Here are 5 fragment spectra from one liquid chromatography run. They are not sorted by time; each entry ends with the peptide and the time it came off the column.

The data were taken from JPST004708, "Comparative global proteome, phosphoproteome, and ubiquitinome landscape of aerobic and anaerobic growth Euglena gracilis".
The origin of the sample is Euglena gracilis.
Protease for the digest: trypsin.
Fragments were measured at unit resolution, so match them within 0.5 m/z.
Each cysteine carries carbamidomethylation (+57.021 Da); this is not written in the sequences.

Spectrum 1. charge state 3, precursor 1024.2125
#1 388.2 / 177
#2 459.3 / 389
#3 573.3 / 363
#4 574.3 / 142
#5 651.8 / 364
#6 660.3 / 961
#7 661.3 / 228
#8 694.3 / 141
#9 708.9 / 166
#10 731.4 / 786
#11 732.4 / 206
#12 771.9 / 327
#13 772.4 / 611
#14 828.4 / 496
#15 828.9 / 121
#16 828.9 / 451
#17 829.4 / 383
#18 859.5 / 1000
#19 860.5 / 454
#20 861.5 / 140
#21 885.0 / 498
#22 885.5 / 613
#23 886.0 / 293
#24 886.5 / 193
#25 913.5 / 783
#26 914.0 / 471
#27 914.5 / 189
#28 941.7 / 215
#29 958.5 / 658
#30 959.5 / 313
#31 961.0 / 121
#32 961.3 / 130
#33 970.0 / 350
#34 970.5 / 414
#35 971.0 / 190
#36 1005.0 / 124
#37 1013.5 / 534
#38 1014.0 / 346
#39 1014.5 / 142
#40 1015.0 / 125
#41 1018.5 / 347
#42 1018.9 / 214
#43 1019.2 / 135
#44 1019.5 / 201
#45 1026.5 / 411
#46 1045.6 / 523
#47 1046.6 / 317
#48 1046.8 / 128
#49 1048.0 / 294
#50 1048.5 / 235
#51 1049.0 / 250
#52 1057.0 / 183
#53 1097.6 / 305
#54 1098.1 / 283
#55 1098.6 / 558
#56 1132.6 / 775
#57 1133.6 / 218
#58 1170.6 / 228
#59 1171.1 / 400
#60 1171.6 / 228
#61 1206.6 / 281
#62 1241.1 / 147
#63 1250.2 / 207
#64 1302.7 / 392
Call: RLEVFYQAYDTVGLIGLSSVQASNAQLK
Certainty: almost certain
Peak identities: 859.5 y8; 660.3 y6; 731.4 y7; 913.5 b16^2; 1132.6 y11; 958.5 y9; 885.5 b15^2; 1013.5 b18^2; 1045.6 y10; 828.4 b14^2; 860.5 y8 isotope; 970.5 b17^2; 1171.1 b21^2; 1302.7 y13; 459.3 y4; 651.8 y13^2; 573.3 y5; 1018.5 p-H2O^3; 771.9 b13^2; 1046.6 y10 isotope; 959.5 y9 isotope; 1048.0 b19-H2O^2; 1098.1 b20-NH3^2 or b20-H2O^2; 1206.6 b22^2; 661.3 y6 isotope; 1133.6 y11 isotope; 732.4 y7 isotope; 1057.0 b19^2; 388.2 y3; 708.9 y14^2; 1241.1 b23-NH3^2 or b23-H2O^2; 574.3 y5 isotope; 694.3 b11^2; 1005.0 b18-NH3^2 or b18-H2O^2; 961.0 b17-H2O^2
Eluted at 52.3 min

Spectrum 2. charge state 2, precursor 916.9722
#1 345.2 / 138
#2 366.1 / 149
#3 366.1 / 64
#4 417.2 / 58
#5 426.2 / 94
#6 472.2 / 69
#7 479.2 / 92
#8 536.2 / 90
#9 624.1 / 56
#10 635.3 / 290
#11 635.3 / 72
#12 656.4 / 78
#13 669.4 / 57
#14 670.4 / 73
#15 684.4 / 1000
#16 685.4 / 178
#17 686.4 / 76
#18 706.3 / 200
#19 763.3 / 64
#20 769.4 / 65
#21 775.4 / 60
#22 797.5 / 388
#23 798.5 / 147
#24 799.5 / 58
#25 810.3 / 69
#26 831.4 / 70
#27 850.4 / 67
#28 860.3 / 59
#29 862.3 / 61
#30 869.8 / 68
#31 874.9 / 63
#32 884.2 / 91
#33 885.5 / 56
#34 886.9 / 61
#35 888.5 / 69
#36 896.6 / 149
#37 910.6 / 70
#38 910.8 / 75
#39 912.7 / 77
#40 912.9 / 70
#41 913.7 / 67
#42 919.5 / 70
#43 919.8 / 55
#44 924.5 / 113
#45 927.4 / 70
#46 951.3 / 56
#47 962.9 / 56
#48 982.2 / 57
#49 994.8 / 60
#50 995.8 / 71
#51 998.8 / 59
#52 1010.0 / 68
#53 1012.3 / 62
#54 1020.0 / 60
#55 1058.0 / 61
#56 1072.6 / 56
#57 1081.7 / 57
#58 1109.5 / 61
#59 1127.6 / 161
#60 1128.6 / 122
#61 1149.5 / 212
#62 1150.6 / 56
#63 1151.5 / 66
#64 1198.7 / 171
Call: M[Oxidation]AM[Oxidation]LGVAGCLIPELLGR
Certainty: almost certain
Peak identities: 684.4 y6; 797.5 y7; 635.3 b6; 1149.5 b11; 706.3 b7; 685.4 y6 isotope; 1198.7 y11; 1127.6 y10; 366.1 b3; 798.5 y7 isotope; 345.2 y3; 1128.6 y10 isotope; 479.2 b4; 536.2 b5; 910.6 y8; 763.3 b8; 1150.6 b11 isotope
Eluted at 53.6 min

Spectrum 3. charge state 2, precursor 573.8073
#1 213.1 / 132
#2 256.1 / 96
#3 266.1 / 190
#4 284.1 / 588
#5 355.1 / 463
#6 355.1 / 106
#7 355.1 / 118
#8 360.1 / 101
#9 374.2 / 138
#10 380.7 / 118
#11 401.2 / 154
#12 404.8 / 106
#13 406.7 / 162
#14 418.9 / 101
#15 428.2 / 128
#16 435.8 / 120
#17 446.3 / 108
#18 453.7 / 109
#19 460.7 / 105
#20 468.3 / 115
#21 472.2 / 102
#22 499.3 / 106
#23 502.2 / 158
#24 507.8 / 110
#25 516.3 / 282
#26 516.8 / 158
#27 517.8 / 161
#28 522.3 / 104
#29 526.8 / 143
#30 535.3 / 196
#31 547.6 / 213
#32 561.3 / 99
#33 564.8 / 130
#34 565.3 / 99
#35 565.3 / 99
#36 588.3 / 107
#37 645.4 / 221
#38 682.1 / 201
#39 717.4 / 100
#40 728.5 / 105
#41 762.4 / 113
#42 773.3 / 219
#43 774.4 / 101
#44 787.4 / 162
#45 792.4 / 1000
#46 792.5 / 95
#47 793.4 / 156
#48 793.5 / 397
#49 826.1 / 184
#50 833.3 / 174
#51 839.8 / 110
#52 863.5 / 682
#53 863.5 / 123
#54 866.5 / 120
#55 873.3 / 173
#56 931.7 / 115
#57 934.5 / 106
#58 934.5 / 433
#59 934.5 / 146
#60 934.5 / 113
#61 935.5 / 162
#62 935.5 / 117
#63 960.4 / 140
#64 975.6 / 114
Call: DPAAFAEAKVK
Certainty: almost certain
Peak identities: 792.4 y7; 863.5 y8; 284.1 b3; 355.1 b4; 934.5 y9; 516.3 y10^2; 645.4 y6; 773.3 b8; 266.1 b3-H2O; 502.2 b5; 374.2 y3; 213.1 b2; 564.8 p-H2O^2; 256.1 a3
Eluted at 17.8 min

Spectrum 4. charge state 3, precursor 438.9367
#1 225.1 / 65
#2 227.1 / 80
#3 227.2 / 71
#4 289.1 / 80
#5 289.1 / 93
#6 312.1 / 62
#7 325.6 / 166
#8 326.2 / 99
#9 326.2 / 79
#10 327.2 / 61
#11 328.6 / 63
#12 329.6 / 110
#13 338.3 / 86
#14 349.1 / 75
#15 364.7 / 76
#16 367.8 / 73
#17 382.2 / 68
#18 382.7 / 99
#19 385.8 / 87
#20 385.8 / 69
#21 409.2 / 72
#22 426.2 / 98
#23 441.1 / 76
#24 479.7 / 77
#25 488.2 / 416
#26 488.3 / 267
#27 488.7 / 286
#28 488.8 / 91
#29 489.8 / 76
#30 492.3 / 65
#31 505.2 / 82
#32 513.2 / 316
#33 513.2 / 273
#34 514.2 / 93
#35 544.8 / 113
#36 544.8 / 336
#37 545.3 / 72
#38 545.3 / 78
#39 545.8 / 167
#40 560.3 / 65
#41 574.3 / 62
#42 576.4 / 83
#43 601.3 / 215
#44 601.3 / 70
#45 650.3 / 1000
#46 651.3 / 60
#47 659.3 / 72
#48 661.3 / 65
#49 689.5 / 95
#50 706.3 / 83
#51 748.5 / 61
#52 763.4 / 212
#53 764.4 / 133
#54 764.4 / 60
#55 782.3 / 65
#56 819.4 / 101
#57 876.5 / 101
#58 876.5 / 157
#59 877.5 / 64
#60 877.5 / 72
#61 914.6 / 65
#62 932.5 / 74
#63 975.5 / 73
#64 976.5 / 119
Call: IILVLIHSHNR
Certainty: almost certain
Peak identities: 650.3 y5; 488.2 y8^2; 544.8 y9^2; 513.2 y4; 601.3 y10^2; 763.4 y6; 325.6 y5^2; 876.5 y7; 764.4 y6 isotope; 382.7 y6^2; 426.2 y3; 289.1 y2; 227.1 b2; 975.5 y8; 409.2 y3-NH3; 877.5 y7 isotope; 651.3 y5 isotope
Eluted at 26.1 min

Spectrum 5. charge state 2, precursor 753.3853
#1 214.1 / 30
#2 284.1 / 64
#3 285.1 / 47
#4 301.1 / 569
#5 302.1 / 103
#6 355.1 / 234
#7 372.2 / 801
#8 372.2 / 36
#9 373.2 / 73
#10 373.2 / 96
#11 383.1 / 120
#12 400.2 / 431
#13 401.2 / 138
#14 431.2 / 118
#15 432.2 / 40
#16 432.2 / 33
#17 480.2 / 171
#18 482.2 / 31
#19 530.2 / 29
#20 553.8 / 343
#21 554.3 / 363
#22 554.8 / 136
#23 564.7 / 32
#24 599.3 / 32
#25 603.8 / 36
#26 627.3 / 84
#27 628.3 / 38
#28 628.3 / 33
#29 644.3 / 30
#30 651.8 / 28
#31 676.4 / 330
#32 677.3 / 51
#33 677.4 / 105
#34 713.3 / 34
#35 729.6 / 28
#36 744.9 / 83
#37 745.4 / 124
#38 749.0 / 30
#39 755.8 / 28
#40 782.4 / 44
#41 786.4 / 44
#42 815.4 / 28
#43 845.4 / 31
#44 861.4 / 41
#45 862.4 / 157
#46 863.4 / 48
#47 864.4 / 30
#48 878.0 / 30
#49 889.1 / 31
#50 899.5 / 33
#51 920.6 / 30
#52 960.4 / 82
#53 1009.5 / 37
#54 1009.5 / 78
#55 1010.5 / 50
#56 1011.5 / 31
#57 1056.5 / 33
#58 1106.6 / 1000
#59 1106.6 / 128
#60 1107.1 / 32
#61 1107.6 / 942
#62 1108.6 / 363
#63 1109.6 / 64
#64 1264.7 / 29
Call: WGGVPFGEPVWFK
Certainty: almost certain
Peak identities: 1106.6 y9; 372.2 a4; 301.1 b3; 400.2 b4; 554.3 y9^2; 676.4 y5; 480.2 y3; 862.4 y7; 401.2 b4 isotope; 745.4 p-NH3^2; 383.1 b4-NH3; 627.3 b6-NH3; 1009.5 y8; 284.1 b3-NH3; 677.3 y5 isotope; 1010.5 y8 isotope; 863.4 y7 isotope; 628.3 b6-NH3 isotope; 899.5 a9; 845.4 y7-NH3; 644.3 b6
Eluted at 51.9 min